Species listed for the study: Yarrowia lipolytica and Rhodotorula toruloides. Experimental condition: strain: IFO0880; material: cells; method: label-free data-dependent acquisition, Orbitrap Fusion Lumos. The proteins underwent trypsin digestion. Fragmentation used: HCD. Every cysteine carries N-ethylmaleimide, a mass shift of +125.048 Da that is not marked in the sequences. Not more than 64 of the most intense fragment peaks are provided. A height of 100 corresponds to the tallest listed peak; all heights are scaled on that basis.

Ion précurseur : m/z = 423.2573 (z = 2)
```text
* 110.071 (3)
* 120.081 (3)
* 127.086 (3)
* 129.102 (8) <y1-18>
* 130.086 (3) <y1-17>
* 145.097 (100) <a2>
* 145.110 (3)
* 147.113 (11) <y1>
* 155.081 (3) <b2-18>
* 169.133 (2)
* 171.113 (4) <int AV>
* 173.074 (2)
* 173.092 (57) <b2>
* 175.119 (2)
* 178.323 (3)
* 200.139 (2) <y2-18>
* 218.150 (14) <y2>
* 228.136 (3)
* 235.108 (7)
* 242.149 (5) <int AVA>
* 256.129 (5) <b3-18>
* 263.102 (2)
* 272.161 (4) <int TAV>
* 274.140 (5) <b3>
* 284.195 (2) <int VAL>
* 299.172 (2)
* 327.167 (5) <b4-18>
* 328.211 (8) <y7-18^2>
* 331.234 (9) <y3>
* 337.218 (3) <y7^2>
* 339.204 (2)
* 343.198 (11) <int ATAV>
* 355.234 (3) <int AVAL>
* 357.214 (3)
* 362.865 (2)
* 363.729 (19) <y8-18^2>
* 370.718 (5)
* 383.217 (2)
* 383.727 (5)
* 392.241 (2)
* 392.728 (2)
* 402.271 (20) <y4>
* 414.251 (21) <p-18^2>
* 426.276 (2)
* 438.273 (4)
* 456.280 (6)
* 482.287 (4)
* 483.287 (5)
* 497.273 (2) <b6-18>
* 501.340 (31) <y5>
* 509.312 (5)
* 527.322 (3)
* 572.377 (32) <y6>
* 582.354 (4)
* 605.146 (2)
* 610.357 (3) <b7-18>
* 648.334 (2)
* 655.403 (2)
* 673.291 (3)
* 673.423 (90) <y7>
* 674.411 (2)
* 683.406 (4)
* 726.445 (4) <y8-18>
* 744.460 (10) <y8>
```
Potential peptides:
* TATAVALAK 0.99
Mods: none
Calculated monoisotopic mass: 844.5018 Da
Share of listed intensity explained: 83%
Bond coverage: 8 of 8